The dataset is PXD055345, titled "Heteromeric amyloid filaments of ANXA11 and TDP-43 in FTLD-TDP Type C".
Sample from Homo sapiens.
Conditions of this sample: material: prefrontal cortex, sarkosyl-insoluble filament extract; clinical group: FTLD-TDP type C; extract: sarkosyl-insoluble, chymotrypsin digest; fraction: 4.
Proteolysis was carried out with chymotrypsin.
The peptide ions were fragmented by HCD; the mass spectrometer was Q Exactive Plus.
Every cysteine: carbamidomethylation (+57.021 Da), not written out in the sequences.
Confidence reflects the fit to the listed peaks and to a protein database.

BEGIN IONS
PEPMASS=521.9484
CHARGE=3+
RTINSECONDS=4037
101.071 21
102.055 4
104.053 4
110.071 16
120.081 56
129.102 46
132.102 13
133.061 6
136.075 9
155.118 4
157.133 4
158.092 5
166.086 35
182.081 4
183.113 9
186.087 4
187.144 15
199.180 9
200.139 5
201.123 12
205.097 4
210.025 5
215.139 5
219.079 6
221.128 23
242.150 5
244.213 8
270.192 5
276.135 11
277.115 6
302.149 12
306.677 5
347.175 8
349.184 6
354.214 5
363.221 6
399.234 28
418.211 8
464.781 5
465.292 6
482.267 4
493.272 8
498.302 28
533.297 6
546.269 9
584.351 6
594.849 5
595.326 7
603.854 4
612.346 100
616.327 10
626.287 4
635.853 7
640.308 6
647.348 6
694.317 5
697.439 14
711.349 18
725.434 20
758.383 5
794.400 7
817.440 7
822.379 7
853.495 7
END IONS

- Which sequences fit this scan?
  RLEVNLQAM(ox)KAQF, probability 0.99

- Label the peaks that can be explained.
  166.09 -> y_1, 493.27 -> y_4, 640.31 -> y_5, 711.35 -> y_6, 270.19 -> b_2, 399.23 -> b_3, 498.30 -> b_4, 612.35 -> b_5, 306.68 -> b_5(2+), 725.43 -> b_6, 363.22 -> b_6(2+), 853.50 -> b_7, 635.85 -> b_11(2+), 276.14 -> y_2-H2O, 277.12 -> y_2-NH3, 647.35 -> y_6-CH4SO, 694.32 -> y_6-NH3, 822.38 -> y_7-NH3, 595.33 -> b_5-NH3, 354.21 -> b_6-H2O(2+), 584.35 -> a_5, 697.44 -> a_6, 200.14 -> int. KA, 219.08 -> int. AM(ox), 242.15 -> int. LQ, 347.18 -> int. AM(ox)K, 418.21 -> int. AM(ox)KA, 101.07 -> imm Q, 102.06 -> imm E, 104.05 -> imm M, 120.08 -> imm F

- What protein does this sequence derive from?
  Myosin-9 (MYH9, P35579), residues 1557 to 1569.

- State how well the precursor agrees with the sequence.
  Taking 521.9486 as the calculated m/z, the error equals -0.3 ppm.